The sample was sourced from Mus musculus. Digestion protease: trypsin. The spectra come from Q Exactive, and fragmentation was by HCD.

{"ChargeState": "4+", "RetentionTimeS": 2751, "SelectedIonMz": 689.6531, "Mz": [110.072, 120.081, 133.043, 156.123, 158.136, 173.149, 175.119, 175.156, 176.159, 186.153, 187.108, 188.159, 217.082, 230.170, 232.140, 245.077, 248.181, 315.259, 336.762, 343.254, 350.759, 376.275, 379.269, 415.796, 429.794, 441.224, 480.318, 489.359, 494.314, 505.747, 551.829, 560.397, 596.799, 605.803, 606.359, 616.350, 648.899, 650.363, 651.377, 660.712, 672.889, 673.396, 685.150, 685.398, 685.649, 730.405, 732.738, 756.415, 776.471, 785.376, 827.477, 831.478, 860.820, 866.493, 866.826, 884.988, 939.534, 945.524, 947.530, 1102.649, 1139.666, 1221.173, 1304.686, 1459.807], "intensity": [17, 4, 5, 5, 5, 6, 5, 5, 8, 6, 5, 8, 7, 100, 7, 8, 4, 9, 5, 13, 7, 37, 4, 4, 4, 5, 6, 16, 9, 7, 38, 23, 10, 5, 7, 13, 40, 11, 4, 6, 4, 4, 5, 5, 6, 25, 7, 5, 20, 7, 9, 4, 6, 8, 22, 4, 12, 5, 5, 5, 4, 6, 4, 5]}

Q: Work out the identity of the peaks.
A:
  376.275 y(1)
  489.359 y(2)
  560.397 y(3)
  776.471 y(5)
  939.534 y(6)
  648.899 y(7)²⁺
  827.477 y(10)²⁺
  884.988 y(11)²⁺
  343.254 b(1)
  350.759 b(2)²⁺
  379.269 b(3)²⁺
  429.794 b(4)²⁺
  494.314 b(5)²⁺
  1102.649 b(6)
  551.829 b(6)²⁺
  616.350 b(7)²⁺
  672.889 b(8)²⁺
  1459.807 b(9)
  730.405 b(9)²⁺
  606.359 b(10)³⁺
  660.712 b(11)³⁺
  732.738 b(13)³⁺
  756.415 b(14)³⁺
  315.259 a(1)
  685.150 precursor-H2O⁴⁺
  685.398 precursor-NH3⁴⁺
  217.082 SE internal
  245.077 ED internal
  230.170 intact tag
  673.396 b(8)²⁺ isotope
  685.649 precursor-NH3⁴⁺ isotope

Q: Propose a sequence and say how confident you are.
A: (+229.16)-LK(+229.16)GTEDELDK(+229.16)YSEALK(+229.16) (99%)

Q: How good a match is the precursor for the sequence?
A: Error in ppm: +0.2 (calculated m/z 689.6529).

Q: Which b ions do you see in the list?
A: b1, b2, b3, b4, b5, b6, b7, b8, b9, b10, b11, b13 and b14.

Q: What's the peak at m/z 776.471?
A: m/z 776.471 is identified as y(5), representing the last 5 residues (SEALK), charge 1+.